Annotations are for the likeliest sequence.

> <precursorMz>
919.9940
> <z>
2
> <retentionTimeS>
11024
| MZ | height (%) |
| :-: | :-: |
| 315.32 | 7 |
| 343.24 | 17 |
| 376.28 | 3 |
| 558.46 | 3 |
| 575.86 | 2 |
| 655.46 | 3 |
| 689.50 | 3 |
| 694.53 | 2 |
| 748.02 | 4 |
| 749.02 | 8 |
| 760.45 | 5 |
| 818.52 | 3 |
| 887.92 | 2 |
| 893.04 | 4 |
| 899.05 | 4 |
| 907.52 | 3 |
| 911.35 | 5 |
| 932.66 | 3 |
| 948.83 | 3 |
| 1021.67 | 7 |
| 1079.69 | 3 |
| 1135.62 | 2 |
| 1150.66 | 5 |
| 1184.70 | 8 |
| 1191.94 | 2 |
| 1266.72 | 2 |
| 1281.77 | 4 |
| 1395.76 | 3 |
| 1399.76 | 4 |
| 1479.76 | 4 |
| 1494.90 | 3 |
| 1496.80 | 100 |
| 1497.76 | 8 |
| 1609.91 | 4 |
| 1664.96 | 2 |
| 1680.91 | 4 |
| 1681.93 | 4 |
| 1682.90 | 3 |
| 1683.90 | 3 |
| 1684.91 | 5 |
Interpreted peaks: {"y5": 558.46, "y6 +M": 689.50, "y7 +A": 760.45, "y8 +F": 907.52, "y9 +N": 1021.67, "y10 +Y": 1184.70, "y12 +SQ": 1399.76, "y13 +P": 1496.80, "y13^2": 749.02, "b1 +[TMT6plex]-L": 343.24, "b4 +PSQ": 655.46, "b5 +Y": 818.52, "b6 +N": 932.66, "b7 +F": 1079.69, "b8 +A": 1150.66, "b9 +M": 1281.77, "b10 +N": 1395.76, "b11 +V": 1494.90, "b13 +LG": 1664.96, "y13-17": 1479.76, "a1": 315.32, "y13 iso1": 1497.76}
Putative peptide: [TMT6plex]-LPSQYNFAMNVLGR
Posterior probability: 0.99
Competing matches: n/a
Modifications: a TMT 6/10/11-plex tag on the N-terminus
Molecular formula: C80[13C]4H132N21[15N]O22S
Theoretical neutral mass: 1837.9712 Da
Mass error: +1.2 ppm
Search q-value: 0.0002
Protein match: Nuclear pore membrane glycoprotein 210 (NUP210, Q8TEM1)
Position in protein: 1233-1246
Species: Homo sapiens

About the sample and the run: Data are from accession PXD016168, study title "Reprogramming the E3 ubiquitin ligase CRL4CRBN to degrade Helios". The sample derives from Homo sapiens. Sample details: run type: fraction series; strain: Jurkat; material: cells; health: T-cell acute lymphoblastic leukemia cell line; time: 4 hours; tmt channels: vehicle (DMSO) x3, ALV1 1 µM, ALV2 1 µM; fraction: 16. The proteins underwent trypsin digestion. Peptides were fragmented with CID and the spectra were recorded on Orbitrap Fusion Lumos. Expect fragment mass errors of up to 0.5 m/z.